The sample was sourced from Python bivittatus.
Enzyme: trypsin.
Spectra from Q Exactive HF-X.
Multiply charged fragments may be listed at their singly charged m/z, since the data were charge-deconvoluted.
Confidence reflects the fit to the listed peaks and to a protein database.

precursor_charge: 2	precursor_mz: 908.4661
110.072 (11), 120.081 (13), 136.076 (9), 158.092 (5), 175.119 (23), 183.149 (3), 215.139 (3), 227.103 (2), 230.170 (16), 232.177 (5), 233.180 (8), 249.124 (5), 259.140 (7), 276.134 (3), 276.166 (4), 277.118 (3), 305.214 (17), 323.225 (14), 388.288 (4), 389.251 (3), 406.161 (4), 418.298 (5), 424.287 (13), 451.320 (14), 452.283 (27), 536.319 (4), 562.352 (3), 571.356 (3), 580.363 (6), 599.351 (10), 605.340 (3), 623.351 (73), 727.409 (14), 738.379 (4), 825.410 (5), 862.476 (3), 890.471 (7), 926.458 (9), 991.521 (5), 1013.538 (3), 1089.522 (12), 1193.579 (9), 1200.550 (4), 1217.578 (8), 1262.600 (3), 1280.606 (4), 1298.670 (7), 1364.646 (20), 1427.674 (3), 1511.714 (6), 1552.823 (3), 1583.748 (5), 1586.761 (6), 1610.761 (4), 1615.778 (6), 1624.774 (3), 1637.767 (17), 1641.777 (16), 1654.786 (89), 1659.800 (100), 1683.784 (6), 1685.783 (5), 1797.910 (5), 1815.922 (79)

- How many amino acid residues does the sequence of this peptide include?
  Residues: 12.

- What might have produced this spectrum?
  1) (tmtpro)-FFQYTSDSFITR [confident]

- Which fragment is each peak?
  y1 = 175.119, y2 = 276.166, y3 = 389.251, y4 = 536.319, y5 = 623.351, y6 = 738.379, y7 = 825.410, y8 = 926.458, y9 = 1089.522, y10 = 1217.578, y11 = 1364.646, b1 = 452.283, b2 = 599.351, b3 = 727.409, b4 = 890.471, b5 = 991.521, b7 = 1193.579, b8 = 1280.606, b9 = 1427.674, y1-17 = 158.092, y2-17 = 259.140, y5-18 = 605.340, y10-17 = 1200.550, b8-18 = 1262.600, b11-17 = 1624.774, a1 = 424.287, a2 = 571.356, a4 = 862.476, precursor = 1815.922, imm(F) = 120.081, imm(Y) = 136.076, whole tag = 305.214

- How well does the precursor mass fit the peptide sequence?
  The theoretical m/z is 908.4655, which gives an error of +0.7 ppm.

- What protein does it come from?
  Ceruloplasmin-like (LOC103065384, A0A9F2RES5), residues 22 to 33.

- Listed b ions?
  b1, b2, b3, b4, b5, b7, b8 and b9.

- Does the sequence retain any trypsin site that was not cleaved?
  None present.